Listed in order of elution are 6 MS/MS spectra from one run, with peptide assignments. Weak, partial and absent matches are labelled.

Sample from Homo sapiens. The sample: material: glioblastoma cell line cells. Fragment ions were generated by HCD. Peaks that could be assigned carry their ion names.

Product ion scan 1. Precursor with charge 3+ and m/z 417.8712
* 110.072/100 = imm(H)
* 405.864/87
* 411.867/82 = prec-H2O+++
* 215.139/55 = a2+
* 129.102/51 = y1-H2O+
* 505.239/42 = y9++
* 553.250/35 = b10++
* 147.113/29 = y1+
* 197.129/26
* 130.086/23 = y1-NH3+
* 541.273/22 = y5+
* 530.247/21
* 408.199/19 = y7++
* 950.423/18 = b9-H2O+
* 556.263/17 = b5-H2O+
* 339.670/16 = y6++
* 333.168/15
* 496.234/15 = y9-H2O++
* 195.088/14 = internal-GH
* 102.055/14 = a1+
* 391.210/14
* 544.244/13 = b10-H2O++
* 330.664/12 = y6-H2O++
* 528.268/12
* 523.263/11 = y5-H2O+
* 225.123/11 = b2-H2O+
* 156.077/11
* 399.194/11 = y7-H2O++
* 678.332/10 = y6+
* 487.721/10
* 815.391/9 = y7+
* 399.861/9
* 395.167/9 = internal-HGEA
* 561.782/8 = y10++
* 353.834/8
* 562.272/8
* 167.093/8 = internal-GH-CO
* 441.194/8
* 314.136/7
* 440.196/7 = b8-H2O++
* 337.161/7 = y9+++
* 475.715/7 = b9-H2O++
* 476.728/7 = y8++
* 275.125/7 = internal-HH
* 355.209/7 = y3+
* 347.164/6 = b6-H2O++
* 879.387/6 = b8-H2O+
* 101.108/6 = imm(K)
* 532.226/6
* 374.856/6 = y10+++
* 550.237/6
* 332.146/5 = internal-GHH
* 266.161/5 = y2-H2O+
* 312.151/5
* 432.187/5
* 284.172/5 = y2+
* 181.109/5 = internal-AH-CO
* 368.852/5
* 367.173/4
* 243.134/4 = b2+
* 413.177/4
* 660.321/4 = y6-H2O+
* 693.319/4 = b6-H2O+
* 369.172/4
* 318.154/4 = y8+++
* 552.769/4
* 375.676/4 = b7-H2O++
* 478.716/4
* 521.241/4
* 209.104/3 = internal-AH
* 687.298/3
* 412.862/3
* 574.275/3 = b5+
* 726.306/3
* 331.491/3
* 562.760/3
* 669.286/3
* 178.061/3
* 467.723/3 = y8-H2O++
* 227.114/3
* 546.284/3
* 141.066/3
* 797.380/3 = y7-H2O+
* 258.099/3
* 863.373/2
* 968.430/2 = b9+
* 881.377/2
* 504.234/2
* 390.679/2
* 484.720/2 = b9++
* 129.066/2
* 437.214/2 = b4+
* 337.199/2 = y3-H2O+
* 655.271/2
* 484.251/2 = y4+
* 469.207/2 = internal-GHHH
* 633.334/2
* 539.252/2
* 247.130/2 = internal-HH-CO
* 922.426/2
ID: ELGHHHGEAHK
Match confidence: 0.99
Other contenders: none close
Precursor mass error: +1.0 ppm; Taxon: Homo sapiens; Stretches of unproven order: none

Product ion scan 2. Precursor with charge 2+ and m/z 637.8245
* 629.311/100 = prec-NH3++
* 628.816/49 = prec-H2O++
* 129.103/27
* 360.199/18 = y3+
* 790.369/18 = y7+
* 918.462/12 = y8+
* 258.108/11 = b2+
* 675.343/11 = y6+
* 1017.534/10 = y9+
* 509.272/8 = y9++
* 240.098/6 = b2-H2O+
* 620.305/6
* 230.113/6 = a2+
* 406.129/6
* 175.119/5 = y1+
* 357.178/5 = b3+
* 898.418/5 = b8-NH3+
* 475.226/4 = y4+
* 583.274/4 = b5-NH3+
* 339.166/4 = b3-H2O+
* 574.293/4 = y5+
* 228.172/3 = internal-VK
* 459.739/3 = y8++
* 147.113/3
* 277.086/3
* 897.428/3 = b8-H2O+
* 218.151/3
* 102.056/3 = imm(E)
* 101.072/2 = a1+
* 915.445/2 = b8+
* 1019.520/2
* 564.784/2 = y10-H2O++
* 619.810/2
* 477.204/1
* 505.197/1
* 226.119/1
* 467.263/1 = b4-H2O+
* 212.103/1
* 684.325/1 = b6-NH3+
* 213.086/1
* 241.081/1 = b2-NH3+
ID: QEVKDTVDGQR
Match confidence: 0.99
Other contenders: none close
Precursor mass error: +6.4 ppm; Taxon: Homo sapiens; Stretches of unproven order: Q1-E2, G9-Q10

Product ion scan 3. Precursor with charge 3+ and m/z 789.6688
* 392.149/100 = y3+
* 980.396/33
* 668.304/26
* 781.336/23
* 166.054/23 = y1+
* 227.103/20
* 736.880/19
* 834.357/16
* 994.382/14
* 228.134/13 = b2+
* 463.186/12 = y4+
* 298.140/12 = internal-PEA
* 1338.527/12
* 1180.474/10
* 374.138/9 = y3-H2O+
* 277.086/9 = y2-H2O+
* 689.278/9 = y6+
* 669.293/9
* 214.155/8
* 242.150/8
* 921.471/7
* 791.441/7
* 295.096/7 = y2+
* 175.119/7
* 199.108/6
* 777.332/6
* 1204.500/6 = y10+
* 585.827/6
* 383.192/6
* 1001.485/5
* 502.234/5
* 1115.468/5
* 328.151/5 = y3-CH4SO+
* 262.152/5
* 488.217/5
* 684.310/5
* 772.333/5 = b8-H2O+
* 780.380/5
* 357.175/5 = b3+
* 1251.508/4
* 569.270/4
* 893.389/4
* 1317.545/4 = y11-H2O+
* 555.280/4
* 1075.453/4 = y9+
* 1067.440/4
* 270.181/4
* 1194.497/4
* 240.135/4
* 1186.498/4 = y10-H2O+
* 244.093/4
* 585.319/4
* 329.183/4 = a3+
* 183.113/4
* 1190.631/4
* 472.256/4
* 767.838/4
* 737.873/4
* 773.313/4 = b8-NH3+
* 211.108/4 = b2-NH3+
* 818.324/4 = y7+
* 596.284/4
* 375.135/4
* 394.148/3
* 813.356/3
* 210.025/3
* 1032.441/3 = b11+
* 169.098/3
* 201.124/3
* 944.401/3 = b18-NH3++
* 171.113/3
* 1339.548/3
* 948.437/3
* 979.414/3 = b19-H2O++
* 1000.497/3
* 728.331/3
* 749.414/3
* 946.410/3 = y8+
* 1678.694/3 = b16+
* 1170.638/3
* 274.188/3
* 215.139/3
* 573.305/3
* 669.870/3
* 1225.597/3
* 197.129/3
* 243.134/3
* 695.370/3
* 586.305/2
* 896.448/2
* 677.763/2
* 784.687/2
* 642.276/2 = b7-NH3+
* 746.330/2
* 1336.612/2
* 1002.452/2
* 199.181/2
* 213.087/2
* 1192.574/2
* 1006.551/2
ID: LNEGSSAMANGMEEKEPEAPEM[+15.9949]
Match confidence: 0.99
Other contenders: none close
Precursor mass error: +5.6 ppm; Taxon: Homo sapiens; Stretches of unproven order: L1-N2, G4-G11, P17-E18

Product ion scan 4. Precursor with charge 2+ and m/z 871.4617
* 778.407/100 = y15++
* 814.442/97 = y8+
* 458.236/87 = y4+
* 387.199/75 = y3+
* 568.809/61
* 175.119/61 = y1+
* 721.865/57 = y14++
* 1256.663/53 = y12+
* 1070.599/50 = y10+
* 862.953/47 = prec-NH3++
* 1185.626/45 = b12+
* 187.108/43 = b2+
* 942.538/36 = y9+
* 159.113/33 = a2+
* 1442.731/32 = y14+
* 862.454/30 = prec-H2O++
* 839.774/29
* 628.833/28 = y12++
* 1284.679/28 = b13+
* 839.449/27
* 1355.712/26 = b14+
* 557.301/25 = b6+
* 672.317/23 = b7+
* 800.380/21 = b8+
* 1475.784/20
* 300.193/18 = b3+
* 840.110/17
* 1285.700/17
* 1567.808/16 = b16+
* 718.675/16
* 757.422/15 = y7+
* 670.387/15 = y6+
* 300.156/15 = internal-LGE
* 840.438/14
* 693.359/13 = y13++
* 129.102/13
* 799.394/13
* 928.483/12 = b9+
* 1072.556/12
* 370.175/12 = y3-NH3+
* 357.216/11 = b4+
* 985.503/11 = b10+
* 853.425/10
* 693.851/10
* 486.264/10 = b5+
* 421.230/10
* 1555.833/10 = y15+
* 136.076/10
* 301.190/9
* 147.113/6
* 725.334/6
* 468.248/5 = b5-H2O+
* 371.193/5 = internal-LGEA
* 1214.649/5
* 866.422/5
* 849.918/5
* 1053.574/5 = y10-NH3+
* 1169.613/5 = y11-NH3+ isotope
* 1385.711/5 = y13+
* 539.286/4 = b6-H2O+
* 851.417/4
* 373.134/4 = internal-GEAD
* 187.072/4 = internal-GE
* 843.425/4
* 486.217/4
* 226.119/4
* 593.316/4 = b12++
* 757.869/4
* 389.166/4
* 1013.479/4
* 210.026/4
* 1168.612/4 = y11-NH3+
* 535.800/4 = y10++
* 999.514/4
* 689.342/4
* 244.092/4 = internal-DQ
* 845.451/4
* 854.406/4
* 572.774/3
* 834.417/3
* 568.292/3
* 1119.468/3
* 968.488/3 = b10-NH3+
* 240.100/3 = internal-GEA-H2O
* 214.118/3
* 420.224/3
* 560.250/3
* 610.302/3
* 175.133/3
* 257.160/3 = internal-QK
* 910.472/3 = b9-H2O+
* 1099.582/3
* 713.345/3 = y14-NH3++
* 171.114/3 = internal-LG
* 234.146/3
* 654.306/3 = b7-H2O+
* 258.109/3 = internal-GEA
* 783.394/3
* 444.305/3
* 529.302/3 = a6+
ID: SVLGEADQKGSLVAPDR
Match confidence: 0.99
Other contenders: none close
Precursor mass error: +4.7 ppm; Taxon: Homo sapiens; Stretches of unproven order: S1-V2, P15-D16

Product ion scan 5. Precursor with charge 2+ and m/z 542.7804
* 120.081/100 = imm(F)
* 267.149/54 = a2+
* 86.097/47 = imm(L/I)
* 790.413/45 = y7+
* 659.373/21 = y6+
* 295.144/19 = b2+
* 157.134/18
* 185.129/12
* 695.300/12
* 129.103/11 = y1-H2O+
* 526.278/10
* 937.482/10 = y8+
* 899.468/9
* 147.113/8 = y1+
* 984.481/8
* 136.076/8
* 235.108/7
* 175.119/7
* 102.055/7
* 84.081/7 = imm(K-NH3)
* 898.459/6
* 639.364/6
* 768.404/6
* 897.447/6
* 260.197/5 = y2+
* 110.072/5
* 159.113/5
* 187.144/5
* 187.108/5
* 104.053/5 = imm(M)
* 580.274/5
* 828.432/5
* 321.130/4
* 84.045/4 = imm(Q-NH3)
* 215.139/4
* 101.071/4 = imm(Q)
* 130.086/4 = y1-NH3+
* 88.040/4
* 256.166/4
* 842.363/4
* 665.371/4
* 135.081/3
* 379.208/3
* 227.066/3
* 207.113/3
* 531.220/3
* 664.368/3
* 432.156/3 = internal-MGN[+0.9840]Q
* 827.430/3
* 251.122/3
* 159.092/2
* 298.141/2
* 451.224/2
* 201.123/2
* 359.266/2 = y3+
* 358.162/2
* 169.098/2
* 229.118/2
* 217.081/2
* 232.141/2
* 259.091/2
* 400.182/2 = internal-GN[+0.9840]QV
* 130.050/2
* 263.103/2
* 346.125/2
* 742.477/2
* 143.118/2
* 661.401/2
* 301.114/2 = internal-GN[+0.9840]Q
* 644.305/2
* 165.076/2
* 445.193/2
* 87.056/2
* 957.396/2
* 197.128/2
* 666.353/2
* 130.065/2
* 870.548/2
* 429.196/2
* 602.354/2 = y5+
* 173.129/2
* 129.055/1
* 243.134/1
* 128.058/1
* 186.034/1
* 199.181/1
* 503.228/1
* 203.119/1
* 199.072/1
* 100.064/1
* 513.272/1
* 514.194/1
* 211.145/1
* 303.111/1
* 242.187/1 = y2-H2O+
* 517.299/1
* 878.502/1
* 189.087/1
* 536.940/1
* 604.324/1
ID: FFMGN[+0.9840]QVLK
Match confidence: 0.50
Other contenders: FFMGNQ[+0.9840]VLK (prob. 0.45)
The fragments leave the site open.
Taxon: Homo sapiens

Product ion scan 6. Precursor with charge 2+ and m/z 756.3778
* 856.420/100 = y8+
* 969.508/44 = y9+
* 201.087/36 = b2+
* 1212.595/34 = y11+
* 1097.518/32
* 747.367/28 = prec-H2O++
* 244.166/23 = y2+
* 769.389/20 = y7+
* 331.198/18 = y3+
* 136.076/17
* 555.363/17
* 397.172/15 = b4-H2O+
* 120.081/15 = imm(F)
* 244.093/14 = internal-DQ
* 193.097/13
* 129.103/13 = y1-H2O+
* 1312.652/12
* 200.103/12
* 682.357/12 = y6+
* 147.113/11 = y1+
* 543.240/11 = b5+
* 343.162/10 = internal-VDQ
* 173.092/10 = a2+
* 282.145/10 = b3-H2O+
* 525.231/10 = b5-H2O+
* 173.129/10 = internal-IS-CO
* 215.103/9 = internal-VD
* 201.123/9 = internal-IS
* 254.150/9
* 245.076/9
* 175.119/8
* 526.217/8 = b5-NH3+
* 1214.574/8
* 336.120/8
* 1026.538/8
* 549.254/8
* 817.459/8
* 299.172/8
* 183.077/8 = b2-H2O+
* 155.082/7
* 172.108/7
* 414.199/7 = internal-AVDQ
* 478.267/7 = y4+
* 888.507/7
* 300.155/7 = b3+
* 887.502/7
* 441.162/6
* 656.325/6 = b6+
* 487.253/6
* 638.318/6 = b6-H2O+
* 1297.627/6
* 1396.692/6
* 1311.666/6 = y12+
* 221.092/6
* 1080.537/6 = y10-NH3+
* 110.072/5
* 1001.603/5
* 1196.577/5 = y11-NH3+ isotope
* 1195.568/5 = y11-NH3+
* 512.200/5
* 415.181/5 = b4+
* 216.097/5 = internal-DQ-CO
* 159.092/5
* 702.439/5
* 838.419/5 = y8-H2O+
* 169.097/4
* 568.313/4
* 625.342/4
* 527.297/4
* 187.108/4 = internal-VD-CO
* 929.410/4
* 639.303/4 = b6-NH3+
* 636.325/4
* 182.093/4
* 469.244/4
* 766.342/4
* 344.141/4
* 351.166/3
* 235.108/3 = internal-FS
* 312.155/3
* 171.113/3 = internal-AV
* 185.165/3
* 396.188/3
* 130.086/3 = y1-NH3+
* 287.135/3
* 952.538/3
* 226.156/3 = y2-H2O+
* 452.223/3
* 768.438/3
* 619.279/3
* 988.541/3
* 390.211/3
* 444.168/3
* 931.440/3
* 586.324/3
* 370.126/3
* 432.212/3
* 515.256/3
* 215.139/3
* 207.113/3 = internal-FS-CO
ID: Q[+0.9840]AVDQISSGFFSPK
Match confidence: 0.98
Other contenders: none close
Precursor mass error: +7.1 ppm; Taxon: Homo sapiens; Stretches of unproven order: Q1-A2, G9-F10